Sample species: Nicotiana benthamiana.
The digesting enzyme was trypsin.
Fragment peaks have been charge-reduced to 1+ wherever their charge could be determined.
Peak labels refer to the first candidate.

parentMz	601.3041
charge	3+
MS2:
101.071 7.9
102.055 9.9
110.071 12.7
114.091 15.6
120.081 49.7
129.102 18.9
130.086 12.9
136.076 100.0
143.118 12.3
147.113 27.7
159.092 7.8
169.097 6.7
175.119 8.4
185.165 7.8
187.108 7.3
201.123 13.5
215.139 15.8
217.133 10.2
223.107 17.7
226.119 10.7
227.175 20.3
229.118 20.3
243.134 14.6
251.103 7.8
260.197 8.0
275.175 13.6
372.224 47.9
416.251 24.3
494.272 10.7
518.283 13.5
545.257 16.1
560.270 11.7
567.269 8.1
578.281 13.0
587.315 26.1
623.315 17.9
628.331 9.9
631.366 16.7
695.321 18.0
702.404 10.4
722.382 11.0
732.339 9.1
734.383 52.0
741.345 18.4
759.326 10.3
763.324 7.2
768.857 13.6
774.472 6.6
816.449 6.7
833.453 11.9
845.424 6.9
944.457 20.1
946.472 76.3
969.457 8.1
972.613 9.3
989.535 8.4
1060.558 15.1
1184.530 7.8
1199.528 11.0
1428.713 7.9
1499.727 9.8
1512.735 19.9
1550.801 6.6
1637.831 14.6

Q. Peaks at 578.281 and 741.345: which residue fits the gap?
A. A difference of 163.064 is observed; it matches tyrosine (Y), residue mass 163.063.

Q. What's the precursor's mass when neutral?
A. M = (m/z − 1.00728) × 3 = 1800.890 Da.

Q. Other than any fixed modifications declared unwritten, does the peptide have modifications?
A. The answer is no.

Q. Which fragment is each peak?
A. 136.076 = imm Y, 734.383 = y6, 120.081 = imm F, 372.224 = y3, 147.113 = y1, 587.315 = y5, 129.102 = y1-H2O, 741.345 = b6, 215.139 = a2, 243.134 = b2, 578.281 = b5, 130.086 = y1-NH3, 833.453 = y7, 560.270 = b5-H2O, 102.055 = imm E, 969.457 = b8, 101.071 = imm Q

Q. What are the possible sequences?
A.
1. IEYTAYLDVFSQPQK (confidence 0.99)

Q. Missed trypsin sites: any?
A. Count: 0.

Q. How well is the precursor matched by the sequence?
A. The m/z should be 601.3051 in theory, so the error is -1.6 ppm.

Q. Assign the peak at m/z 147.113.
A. Peak at m/z 147.113, assigned y1: the last residue (K), charge 1+.

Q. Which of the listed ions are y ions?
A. y1, y3, y5, y6 and y7.